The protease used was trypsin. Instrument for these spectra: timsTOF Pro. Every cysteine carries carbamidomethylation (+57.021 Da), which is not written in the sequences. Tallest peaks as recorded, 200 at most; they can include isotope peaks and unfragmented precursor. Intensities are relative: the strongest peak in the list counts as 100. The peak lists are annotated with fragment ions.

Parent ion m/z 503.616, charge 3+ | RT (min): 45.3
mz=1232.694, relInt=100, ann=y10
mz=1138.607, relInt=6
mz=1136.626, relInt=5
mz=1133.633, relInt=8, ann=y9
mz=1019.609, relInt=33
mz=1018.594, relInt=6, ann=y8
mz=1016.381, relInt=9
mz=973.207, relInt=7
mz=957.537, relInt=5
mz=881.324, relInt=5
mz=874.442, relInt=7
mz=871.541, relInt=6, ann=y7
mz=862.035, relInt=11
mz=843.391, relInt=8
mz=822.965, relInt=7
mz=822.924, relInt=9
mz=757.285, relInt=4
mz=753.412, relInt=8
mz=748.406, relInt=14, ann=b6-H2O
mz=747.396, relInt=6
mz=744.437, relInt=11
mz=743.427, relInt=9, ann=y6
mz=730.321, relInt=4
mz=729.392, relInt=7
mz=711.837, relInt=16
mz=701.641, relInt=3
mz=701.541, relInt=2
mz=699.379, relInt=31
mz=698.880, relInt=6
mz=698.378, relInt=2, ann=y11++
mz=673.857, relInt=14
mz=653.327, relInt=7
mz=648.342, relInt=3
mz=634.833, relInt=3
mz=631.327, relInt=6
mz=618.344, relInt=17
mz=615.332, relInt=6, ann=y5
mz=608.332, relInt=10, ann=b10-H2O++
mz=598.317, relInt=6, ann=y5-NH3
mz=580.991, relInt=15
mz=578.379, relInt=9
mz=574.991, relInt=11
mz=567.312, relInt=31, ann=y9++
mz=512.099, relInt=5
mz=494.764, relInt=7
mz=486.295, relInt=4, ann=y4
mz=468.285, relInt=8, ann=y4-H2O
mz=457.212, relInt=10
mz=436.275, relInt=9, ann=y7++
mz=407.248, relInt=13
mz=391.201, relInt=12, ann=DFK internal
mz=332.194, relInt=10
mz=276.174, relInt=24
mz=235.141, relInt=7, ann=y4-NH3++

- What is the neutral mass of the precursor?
  The neutral mass is 1507.826 Da, from (m/z − 1.00728) × 3.

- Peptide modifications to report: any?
  No reportable modification.

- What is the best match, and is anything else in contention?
  LYVDFKKEPLEK
Match probability: 0.99

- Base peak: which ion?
  m/z 1232.694 is y10: the last 10 residues (VDFKKEPLEK), charge 1+.

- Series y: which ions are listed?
  y4, y5, y6, y7, y8, y9, y10 and y11.